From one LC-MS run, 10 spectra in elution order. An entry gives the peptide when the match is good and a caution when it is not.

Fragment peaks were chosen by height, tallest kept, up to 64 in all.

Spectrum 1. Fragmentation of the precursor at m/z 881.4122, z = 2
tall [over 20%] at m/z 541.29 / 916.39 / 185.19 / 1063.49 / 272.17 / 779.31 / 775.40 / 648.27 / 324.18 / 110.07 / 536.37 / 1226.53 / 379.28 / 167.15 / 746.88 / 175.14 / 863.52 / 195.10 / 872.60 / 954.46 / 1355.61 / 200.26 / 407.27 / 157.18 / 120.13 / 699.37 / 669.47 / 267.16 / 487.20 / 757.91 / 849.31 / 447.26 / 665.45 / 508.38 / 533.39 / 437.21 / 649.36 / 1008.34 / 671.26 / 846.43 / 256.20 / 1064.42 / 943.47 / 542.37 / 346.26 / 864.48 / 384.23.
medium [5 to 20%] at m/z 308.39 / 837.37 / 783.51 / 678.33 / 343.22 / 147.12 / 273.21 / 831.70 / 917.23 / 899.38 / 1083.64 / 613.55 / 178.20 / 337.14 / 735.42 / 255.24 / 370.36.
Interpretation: VIGHEYFHNW[Dioxidation]TGNR, probable
Ions assigned: 110.07 -> immonium H | 120.13 -> immonium F | 157.18 -> y1-H2O | 175.14 -> y1 | 185.19 -> a2 | 195.10 -> b2-H2O | 272.17 -> y2-NH3 | 346.26 -> y3 | 379.28 -> a4 | 407.27 -> b4 | 447.26 -> y4 | 508.38 -> a5 | 536.37 -> b5 | 665.45 -> y5 | 678.33 -> y10²⁺ | 699.37 -> b6 | 746.88 -> y11²⁺ | 775.40 -> y12²⁺ | 779.31 -> y6 | 846.43 -> b7 | 872.60 -> parent-H2O²⁺ | 899.38 -> y7-NH3 | 916.39 -> y7 | 917.23 -> y7 iso1 | 1063.49 -> y8 | 1064.42 -> y8 iso1 | 1226.53 -> y9 | 1355.61 -> y10

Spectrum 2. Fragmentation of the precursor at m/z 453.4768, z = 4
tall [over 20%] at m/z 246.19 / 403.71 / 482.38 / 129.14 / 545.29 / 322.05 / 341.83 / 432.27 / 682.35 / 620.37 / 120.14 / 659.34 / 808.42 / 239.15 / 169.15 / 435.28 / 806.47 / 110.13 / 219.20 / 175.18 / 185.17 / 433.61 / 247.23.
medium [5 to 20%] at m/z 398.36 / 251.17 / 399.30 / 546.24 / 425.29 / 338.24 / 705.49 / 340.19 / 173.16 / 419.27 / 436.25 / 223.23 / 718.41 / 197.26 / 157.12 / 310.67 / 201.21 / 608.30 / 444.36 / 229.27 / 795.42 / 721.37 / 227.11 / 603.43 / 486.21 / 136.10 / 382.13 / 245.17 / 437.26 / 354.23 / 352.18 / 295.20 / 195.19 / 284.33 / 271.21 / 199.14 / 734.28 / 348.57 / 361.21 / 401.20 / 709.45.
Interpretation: LKDEMDDPALHIADAR selected as M+1, confident
Ions assigned: 110.13 -> immonium H | 157.12 -> y1-H2O | 175.18 -> y1 | 246.19 -> y2 | 322.05 -> y9³⁺ | 340.19 -> b3-NH3 | 341.83 -> y6²⁺ | 361.21 -> y3 | 398.36 -> y7²⁺ | 432.27 -> y4 | 482.38 -> y9²⁺ | 486.21 -> b4 | 545.29 -> y5 | 546.24 -> y5 iso1 | 682.35 -> y6 | 795.42 -> y7

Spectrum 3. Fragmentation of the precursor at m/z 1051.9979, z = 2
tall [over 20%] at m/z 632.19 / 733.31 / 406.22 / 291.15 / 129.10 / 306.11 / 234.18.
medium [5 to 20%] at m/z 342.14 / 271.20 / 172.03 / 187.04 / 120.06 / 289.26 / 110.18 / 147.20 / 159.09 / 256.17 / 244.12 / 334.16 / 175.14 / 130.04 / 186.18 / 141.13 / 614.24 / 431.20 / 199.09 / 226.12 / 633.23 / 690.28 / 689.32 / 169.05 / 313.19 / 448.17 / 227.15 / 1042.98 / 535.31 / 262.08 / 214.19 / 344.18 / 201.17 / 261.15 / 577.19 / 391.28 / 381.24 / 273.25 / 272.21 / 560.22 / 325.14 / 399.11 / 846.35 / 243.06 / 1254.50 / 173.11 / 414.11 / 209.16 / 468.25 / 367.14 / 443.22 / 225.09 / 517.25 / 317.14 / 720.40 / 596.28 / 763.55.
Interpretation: WFNESK[Carbamidomethyl]GFGFITPEDGSK, likely
Ions assigned: 120.06 -> immonium F | 129.10 -> y1-H2O | 147.20 -> y1 | 234.18 -> y2 | 273.25 -> y3-H2O | 291.15 -> y3 | 306.11 -> a2 | 317.14 -> b2-NH3 | 334.16 -> b2 | 406.22 -> y4 | 431.20 -> b3-NH3 | 448.17 -> b3 | 517.25 -> y5-H2O | 535.31 -> y5 | 560.22 -> b4-NH3 | 577.19 -> b4 | 614.24 -> y6-H2O | 632.19 -> y6 | 633.23 -> y6 iso1 | 720.40 -> y13²⁺ | 733.31 -> y7 | 846.35 -> y8 | 1042.98 -> parent-H2O²⁺ | 1254.50 -> y12

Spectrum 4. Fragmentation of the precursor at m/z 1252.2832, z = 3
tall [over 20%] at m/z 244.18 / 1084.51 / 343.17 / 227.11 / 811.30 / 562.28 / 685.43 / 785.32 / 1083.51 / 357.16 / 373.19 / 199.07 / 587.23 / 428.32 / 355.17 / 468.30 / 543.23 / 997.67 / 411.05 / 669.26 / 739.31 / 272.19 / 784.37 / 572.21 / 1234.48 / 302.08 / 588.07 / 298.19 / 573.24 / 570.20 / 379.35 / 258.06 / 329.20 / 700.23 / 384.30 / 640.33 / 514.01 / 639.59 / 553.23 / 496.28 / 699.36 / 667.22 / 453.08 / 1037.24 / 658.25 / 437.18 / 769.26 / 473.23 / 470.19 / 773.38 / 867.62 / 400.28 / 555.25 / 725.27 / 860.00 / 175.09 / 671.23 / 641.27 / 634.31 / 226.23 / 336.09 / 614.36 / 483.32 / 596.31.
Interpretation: AVTGVDQLIPSPEPGATEPTEFHC[Carbamidomethyl]HPANTINALNR selected as M+1, probable
Ions assigned: 175.09 -> y1 | 244.18 -> a3 | 272.19 -> b3 | 329.20 -> b4 | 336.09 -> b7²⁺ | 400.28 -> a5 | 473.23 -> y4 | 543.23 -> b6 | 587.23 -> y5 | 671.23 -> b7 | 700.23 -> y6 | 784.37 -> b8 | 1083.51 -> y10

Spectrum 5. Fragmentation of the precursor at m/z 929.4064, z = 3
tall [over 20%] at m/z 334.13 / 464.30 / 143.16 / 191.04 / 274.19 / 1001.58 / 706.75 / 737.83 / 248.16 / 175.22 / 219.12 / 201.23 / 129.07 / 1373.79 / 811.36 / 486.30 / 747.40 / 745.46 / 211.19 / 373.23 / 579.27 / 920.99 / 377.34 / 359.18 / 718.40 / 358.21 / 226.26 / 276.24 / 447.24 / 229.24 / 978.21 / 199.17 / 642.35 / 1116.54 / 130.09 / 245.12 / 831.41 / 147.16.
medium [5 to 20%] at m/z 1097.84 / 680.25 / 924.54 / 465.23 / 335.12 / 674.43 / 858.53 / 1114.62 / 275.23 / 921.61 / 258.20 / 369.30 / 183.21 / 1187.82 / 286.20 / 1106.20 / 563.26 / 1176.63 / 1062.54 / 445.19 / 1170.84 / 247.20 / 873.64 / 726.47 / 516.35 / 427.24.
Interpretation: SMDLEQEC[Carbamidomethyl]ETLREELNETN[Deamidated]SETK, confident
Ions assigned: 129.07 -> y1-H2O | 147.16 -> y1 | 191.04 -> a2 | 219.12 -> b2 | 248.16 -> y2 | 334.13 -> b3 | 359.18 -> y3-H2O | 377.34 -> y3 | 447.24 -> b4 | 464.30 -> y4 | 465.23 -> y4 iso1 | 579.27 -> y5 | 680.25 -> y6 | 737.83 -> y18³⁺ or b12-H2O²⁺ | 811.36 -> b13²⁺ | 1106.20 -> y18²⁺ | 1170.84 -> y19²⁺

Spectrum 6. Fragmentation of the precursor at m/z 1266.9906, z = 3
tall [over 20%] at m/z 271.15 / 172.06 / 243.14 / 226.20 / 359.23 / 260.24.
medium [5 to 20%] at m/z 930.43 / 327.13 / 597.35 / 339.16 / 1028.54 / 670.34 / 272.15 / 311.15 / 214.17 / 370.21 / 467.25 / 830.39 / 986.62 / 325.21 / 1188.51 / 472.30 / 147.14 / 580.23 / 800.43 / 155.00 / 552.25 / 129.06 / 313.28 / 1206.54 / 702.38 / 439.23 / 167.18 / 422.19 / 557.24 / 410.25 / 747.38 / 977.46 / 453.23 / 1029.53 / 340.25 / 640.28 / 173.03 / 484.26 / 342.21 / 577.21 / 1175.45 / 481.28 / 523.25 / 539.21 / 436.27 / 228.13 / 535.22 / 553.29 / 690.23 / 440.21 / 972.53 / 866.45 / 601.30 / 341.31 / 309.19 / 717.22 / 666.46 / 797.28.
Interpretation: GNVVNLSLGFSH[Carbamidomethyl]PVDHQLPAGITAEC[Carbamidomethyl]PTQTEIVLK, possible / GNVVNLSLGFSHPVDH[Carbamidomethyl]QLPAGITAEC[Carbamidomethyl]PTQTEIVLK, unlikely
The site of the modification is ambiguous.
Ions assigned for the leading candidate: 129.06 -> y1-H2O | 147.14 -> y1 | 155.00 -> b2-NH3 | 172.06 -> b2 | 243.14 -> a3 or y2-NH3 | 260.24 -> y2 | 271.15 -> b3 | 342.21 -> y3-NH3 or a4 | 359.23 -> y3 | 370.21 -> b4 | 467.25 -> b5-NH3 | 472.30 -> y4 | 484.26 -> b5 | 597.35 -> b6 | 601.30 -> y5 | 702.38 -> y6 | 830.39 -> y7 or y15²⁺ | 930.43 -> b17²⁺ | 986.62 -> b18²⁺ | 1028.54 -> y9 | 1029.53 -> y9 iso1 | 1188.51 -> y10

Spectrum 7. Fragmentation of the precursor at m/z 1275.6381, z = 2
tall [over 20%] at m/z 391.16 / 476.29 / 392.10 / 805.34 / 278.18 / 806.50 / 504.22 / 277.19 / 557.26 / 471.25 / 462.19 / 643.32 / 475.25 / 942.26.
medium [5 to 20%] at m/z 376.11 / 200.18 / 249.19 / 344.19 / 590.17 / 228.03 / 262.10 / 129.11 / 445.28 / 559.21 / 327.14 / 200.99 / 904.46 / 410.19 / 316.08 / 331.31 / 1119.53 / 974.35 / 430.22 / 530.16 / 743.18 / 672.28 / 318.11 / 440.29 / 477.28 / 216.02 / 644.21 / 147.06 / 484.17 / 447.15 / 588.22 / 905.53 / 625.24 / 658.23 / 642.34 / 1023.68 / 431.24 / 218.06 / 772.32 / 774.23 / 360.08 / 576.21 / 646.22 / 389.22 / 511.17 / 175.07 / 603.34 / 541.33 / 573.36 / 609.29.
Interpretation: EAINM[Oxidation]GGVSEVVDLSQVSQQMLAK selected as M+1, probable
Ions assigned: 129.11 -> y1-H2O | 147.06 -> y1 | 218.06 -> y2 | 331.31 -> y3 | 410.19 -> b4-H2O | 462.19 -> y4 | 557.26 -> b5-H2O | 590.17 -> y5 | 672.28 -> b7-NH3 | 805.34 -> y7 | 904.46 -> y8 | 1119.53 -> y10

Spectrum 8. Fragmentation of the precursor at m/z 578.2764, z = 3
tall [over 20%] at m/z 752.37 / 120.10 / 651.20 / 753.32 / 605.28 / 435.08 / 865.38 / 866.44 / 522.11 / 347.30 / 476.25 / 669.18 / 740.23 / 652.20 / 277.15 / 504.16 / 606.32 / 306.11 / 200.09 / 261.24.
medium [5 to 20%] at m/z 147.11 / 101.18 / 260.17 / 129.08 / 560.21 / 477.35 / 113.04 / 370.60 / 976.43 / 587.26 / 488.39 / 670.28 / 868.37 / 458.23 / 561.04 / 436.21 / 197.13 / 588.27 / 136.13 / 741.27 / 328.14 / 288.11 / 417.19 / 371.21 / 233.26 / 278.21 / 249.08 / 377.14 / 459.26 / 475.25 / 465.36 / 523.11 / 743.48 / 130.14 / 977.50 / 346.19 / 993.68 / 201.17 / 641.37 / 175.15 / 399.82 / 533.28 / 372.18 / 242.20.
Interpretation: M[Oxidation]TE[Carbamidomethyl]SFAQLFEESLK, possible / [Carbamidomethyl]-M[Oxidation]TESFAQLFEESLK, unlikely
The site of the modification is ambiguous.
Ions assigned for the leading candidate: 120.10 -> immonium F | 129.08 -> y1-H2O | 147.11 -> y1 | 242.20 -> y2-H2O | 249.08 -> b2 | 260.17 -> y2 | 347.30 -> y3 | 435.08 -> b3 | 436.21 -> b3 iso1 | 458.23 -> y4-H2O | 476.25 -> y4 | 504.16 -> b4-H2O | 522.11 -> b4 | 523.11 -> b4 iso1 | 533.28 -> y9²⁺ | 587.26 -> y5-H2O | 605.28 -> y5 | 651.20 -> b5-H2O | 652.20 -> b5-H2O iso1 | 669.18 -> b5 | 670.28 -> b5 iso1 | 740.23 -> b6 | 741.27 -> b6 iso1 | 752.37 -> y6 | 753.32 -> y6 iso1 | 865.38 -> y7 | 868.37 -> b7 | 976.43 -> y8-NH3 | 977.50 -> y8-NH3 iso1

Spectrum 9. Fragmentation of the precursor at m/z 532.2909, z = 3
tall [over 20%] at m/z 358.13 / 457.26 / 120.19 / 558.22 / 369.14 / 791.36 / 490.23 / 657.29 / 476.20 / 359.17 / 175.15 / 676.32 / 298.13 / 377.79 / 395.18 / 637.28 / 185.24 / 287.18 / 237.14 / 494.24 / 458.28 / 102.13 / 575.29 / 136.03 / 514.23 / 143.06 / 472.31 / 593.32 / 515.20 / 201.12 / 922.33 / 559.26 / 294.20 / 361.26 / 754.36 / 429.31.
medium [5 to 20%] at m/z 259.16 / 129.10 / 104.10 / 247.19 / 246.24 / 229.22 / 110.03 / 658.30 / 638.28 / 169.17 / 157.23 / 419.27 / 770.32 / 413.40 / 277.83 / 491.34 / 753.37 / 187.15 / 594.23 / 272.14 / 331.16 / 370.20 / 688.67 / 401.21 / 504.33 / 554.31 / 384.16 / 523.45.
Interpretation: [Delta:H(2)C(2)]-FLAVPAEALVYTM[Oxidation]K, probable
Ions assigned: 120.19 -> immonium F | 129.10 -> y1-H2O | 136.03 -> immonium Y | 259.16 -> a2 | 287.18 -> b2 | 294.20 -> y2 | 358.13 -> b3 | 377.79 -> b7²⁺ | 395.18 -> y3 | 413.40 -> b8²⁺ | 429.31 -> a4 | 457.26 -> b4 | 458.28 -> b4 iso1 | 554.31 -> b5 | 558.22 -> y4 | 559.26 -> y4 iso1 | 657.29 -> y5 | 658.30 -> y5 iso1 | 753.37 -> y6-NH3 | 754.36 -> b7 | 770.32 -> y6

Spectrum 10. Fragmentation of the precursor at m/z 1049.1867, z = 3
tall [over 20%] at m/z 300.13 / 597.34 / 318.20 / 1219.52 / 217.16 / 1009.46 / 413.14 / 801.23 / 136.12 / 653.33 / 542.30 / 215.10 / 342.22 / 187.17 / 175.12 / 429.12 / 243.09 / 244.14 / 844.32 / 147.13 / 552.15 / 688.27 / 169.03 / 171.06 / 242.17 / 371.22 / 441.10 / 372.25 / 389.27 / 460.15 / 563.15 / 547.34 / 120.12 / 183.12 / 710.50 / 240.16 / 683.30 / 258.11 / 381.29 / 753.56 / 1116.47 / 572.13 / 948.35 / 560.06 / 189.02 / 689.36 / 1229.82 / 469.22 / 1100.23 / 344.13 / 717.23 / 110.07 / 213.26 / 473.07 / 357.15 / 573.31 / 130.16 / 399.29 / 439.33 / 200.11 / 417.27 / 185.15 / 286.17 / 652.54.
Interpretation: SETIEQLIAEDETLDANELGEILHAIEK with a sodium ion in place of a proton (+21.982 Da) (unlocalised), probable
Ions assigned: 110.07 -> immonium H | 130.16 -> y1-NH3 | 147.13 -> y1 | 189.02 -> a2 | 217.16 -> b2 | 318.20 -> b3 | 389.27 -> y3 | 460.15 -> y4 | 560.06 -> b5 | 563.15 -> y15³⁺ | 597.34 -> y5 | 688.27 -> b6 | 710.50 -> y6 | 801.23 -> b7 | 844.32 -> y15²⁺ | 948.35 -> b17²⁺ | 1009.46 -> y9 | 1116.47 -> y20²⁺ | 1229.82 -> y22²⁺

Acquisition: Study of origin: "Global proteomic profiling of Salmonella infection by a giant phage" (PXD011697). Sampled organism(s): Salmonella phage SPN3US. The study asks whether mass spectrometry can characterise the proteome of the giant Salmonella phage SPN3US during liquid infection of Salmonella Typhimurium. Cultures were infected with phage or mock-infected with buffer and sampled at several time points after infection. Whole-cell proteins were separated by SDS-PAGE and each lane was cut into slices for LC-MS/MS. Sample conditions: material: cells; medium: M9CA medium with glucose. Digestion was done with trypsin. The data come from Orbitrap Fusion Lumos. Fragment tolerance: 0.5 m/z.